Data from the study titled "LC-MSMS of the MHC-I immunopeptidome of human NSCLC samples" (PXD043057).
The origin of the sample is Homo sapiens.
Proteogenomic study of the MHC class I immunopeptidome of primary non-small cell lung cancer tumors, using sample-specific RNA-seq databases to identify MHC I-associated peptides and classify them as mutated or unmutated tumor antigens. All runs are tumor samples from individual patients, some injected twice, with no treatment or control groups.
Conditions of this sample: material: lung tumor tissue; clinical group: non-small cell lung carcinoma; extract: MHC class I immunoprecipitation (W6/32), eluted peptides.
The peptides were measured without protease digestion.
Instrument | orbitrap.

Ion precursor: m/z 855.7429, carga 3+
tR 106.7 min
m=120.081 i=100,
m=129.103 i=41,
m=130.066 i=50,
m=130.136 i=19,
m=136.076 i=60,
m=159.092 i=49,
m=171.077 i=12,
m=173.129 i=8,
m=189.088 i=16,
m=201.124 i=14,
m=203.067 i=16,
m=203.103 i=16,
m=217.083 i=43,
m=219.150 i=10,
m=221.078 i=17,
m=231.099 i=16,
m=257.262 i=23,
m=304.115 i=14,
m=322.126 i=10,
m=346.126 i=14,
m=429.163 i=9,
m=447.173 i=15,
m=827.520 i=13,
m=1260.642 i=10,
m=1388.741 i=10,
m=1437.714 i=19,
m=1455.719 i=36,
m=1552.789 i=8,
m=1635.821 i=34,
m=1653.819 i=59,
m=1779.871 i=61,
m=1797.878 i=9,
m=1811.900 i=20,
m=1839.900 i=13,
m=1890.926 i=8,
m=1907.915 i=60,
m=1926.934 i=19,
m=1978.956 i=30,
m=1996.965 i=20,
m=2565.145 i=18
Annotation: imm. F = 120.08; imm. Y = 136.08; b14 = 1653.82; imm. W = 159.09; int. DT = 217.08; b12 = 1455.72; b14-H2O = 1635.82; a15 = 1811.90; b12-H2O = 1437.71; b16 = 1926.93; y2 = 221.08; a2 = 203.10; int. TS = 189.09; y2-H2O = 203.07; b2 = 231.10; b4 = 447.17; y3-H2O = 304.12; int. VT = 201.12; b3 = 346.13; b15 = 1839.90; int. TS-H2O = 171.08; y3 = 322.13; b4-H2O = 429.16; int. VT-CO = 173.13
Best hit: TEDTYKPRIYTSPTWSAFVTDS [fairly confident, 90%]
PTMs: none | Chemical formula: C116H169N27O39 | Calculated monoisotopic mass: 2564.2071 Da | Precursor mass error: -0.1 ppm | Share of listed intensity explained: 62% | Backbone bonds with an ion: 9 of 21 | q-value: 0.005 | Protein match: Galectin-3-binding protein (LGALS3BP, Q08380) | Residues: 400-421 | Taxon: Homo sapiens | Precursor neutral mass: 2564.207 Da